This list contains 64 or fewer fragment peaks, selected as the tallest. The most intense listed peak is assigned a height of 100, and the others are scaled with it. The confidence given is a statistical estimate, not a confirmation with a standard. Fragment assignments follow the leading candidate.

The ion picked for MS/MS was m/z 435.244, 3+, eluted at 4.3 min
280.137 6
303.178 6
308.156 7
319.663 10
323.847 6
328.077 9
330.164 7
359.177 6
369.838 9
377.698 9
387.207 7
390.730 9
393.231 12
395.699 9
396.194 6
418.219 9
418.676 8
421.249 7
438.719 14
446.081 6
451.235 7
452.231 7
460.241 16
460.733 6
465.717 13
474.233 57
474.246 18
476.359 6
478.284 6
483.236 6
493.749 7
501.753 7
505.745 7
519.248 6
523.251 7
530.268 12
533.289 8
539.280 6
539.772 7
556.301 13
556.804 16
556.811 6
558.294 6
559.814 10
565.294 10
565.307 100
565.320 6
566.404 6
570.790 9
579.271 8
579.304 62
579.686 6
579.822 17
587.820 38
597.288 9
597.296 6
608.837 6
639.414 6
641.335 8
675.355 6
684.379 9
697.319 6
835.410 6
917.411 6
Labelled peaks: 393.231 [y8++] | 608.837 [y12++] | 519.248 [b5] | 438.719 [b9++] | 474.233 [b10++] | 579.304 [b12++] | 465.717 [b10-NH3++] | 570.790 [b12-NH3++]
Assignment: STRSSSGGRAPLK
Reliability: 90%
Share of listed intensity explained: 24% | Protein's organism: Mus musculus | Stretches of unproven order: T2-S5, S6-R9, P11-L12

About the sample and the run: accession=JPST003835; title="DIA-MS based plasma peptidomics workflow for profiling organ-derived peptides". The material is from Mus musculus. Conditions of this sample: material: cerebellum; extract: endogenous peptide extract. Protease: none. Instrument of acquisition: timsTOF HT.